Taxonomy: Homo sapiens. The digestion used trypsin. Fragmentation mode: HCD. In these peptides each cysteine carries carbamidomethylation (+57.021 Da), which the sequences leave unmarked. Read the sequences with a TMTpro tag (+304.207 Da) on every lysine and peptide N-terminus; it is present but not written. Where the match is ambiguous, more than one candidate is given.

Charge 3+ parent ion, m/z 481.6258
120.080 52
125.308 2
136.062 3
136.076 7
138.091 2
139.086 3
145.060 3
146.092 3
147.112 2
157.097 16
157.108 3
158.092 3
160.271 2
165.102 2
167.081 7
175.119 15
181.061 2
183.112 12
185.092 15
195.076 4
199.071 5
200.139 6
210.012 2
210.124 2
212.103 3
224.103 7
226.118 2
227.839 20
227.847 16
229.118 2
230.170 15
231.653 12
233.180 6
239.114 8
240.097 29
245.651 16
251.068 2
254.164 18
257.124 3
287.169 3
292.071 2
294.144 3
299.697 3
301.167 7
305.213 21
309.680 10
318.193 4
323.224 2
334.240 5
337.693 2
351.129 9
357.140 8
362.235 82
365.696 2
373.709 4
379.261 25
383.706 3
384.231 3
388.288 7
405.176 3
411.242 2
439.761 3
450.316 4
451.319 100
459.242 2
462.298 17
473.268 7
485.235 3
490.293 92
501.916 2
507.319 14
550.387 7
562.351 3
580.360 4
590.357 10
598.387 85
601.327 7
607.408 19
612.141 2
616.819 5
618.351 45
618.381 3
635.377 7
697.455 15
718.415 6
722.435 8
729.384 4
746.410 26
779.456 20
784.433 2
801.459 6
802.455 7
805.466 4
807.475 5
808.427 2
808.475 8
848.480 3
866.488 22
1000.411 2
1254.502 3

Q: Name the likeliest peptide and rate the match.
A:
* GQQQVFK: secure, 99%

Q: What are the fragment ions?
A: 451.319 y1 | 598.387 y2 | 299.697 y2(2+) | 697.455 y3 | 362.235 b1 | 490.293 b2 | 618.351 b3 | 746.410 b4 | 473.268 b2-NH3 | 601.327 b3-NH3 | 729.384 b4-NH3 | 334.240 a1 | 462.298 a2 | 590.357 a3 | 718.415 a4 | 257.124 int QQ | 120.080 Imm-F | 305.213 cleaved tag